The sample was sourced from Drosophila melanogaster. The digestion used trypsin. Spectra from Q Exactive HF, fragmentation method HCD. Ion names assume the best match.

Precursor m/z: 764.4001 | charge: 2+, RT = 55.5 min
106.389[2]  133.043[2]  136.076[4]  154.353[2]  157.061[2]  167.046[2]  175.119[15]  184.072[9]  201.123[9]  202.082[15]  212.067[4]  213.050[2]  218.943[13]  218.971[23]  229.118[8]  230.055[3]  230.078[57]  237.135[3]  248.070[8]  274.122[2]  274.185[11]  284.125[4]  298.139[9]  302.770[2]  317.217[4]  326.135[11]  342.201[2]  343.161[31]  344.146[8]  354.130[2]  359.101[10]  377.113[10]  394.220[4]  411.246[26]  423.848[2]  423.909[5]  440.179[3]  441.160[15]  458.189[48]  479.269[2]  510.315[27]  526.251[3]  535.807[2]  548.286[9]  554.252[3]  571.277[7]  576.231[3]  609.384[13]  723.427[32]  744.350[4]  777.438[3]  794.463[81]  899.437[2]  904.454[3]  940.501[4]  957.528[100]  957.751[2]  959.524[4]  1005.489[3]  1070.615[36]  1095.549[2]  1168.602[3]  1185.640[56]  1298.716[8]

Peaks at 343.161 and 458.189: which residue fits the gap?
Peak-to-peak difference 115.028; matches aspartate (D), residue mass 115.027.

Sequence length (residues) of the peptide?
13 residues.

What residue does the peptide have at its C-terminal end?
Arginine (R)

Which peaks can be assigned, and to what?
y(1)+ 175.12
y(2)+ 274.19
y(3)+ 411.25
y(4)+ 510.32
y(5)+ 609.38
y(6)+ 723.43
y(7)+ 794.46
y(8)+ 957.53
y(8)++ 479.27
y(9)+ 1070.62
y(9)++ 535.81
y(10)+ 1185.64
y(11)+ 1298.72
b(2)+ 230.08
b(3)+ 343.16
b(4)+ 458.19
b(5)+ 571.28
y(3)-NH3+ 394.22
y(7)-NH3+ 777.44
y(8)-NH3+ 940.50
b(2)-H2O+ 212.07
b(2)-NH3+ 213.05
b(3)-NH3+ 326.14
b(4)-H2O+ 440.18
b(4)-NH3+ 441.16
b(5)-NH3+ 554.25
a(2)+ 202.08
int. DL-CO 201.12
int. DL 229.12
int. VH 237.14
int. LDL 342.20
int. DLD 344.15
imm(Y) 136.08

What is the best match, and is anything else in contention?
{"NDLDLYANVVHVR": "99%"}

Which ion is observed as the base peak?
That's y(8)+ at m/z 957.528, in other words the last 8 residues (YANVVHVR), charge 1+.

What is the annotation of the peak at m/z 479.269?
At m/z 479.269: y(8)++, corresponding to the last 8 residues (YANVVHVR), charge 2+.

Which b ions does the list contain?
b2, b3, b4 and b5.

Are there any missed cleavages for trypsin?
None.